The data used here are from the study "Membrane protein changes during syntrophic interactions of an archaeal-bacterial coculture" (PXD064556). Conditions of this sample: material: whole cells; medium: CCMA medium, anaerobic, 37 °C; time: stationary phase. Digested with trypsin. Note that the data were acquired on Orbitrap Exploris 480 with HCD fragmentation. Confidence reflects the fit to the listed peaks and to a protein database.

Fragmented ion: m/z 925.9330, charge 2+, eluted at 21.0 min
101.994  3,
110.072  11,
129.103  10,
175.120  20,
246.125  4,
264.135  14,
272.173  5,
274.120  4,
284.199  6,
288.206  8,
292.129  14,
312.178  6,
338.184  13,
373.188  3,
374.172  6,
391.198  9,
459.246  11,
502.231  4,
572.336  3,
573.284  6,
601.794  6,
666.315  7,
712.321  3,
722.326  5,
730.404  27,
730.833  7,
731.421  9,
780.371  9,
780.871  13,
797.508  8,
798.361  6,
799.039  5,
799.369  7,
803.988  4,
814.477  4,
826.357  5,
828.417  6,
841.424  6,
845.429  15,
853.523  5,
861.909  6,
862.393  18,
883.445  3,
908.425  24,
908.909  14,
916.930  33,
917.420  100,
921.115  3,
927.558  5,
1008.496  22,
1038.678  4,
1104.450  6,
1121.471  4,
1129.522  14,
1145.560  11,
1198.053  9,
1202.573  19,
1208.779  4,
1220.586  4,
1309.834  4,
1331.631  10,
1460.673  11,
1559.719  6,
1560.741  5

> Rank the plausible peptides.
#1 QYVEEGHYDGTIFHR, high, 99%

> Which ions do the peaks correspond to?
  175.120 y1
  312.178 y2
  459.246 y3
  572.336 y4
  730.404 y6
  845.429 y7
  1008.496 y8
  1145.560 y9
  573.284 y9++
  1202.573 y10
  601.794 y10++
  1331.631 y11
  666.315 y11++
  1460.673 y12
  730.833 y12++
  1559.719 y13
  780.371 y13++
  861.909 y14++
  292.129 b2
  391.198 b3
  1121.471 b9
  828.417 y7-NH3
  722.326 y12-NH3++
  274.120 b2-H2O
  373.188 b3-H2O
  374.172 b3-NH3
  502.231 b4-H2O
  826.357 b7-NH3
  1104.450 b9-NH3
  264.135 a2
  916.930 parent-H2O++
  917.420 parent-NH3++
  110.072 imm H
  780.871 y13++ isotope

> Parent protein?
Peptidyl-prolyl cis-trans isomerase (ppiB-2, Q72AW7, Nitratidesulfovibrio vulgaris), residues 29 to 43.

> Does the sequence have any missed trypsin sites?
Zero missed sites.

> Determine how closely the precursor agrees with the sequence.
Since the calculated m/z is 925.9265, the error works out to +7.1 ppm.